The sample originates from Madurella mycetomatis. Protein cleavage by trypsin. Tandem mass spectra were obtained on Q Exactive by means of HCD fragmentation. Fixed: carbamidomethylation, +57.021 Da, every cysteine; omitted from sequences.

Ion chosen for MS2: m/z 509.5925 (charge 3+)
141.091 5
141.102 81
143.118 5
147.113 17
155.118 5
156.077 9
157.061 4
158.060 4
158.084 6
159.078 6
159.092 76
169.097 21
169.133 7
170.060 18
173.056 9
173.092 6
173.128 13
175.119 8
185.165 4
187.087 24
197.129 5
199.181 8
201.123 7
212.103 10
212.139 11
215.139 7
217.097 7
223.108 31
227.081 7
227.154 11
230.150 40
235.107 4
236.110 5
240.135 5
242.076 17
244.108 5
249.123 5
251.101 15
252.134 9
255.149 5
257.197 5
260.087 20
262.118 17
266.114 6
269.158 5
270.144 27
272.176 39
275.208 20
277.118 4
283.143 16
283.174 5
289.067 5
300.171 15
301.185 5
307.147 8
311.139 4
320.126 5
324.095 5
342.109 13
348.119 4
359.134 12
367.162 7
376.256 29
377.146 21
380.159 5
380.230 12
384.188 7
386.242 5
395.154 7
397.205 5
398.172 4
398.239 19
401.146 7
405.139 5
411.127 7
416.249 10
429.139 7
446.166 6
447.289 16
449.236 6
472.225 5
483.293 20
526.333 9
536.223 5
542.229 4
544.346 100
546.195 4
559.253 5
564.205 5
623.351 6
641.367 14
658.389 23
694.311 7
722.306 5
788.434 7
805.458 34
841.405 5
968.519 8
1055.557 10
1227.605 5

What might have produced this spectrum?
LWGDSYFNPATKK [98%]

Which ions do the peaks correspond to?
147.113: y1; 159.092: imm(W); 242.076: GDS-H2O internal; 252.134: PAT-H2O internal; 257.197: y2-H2O; 260.087: GDS internal; 270.144: PAT internal; 272.176: a2; 275.208: y2; 283.143: NPA internal; 300.171: b2; 301.185: ATK internal; 359.134: WGD internal; 376.256: y3; 380.159: SYF-H2O internal; 384.188: NPAT internal; 398.172: SYF internal; 398.239: PATK internal; 446.166: WGDS internal; 447.289: y4; 472.225: b4; 526.333: y5-H2O; 544.346: y5; 559.253: b5; 641.367: y6-NH3; 658.389: y6; 788.434: y7-NH3; 805.458: y7; 968.519: y8; 1055.557: y9; 1227.605: y11

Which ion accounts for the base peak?
The peak at m/z 544.346 comes from y5, that is, the last 5 residues (PATKK), charge 1+.

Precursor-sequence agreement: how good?
The m/z should be 509.5928 in theory, so the error is -0.6 ppm.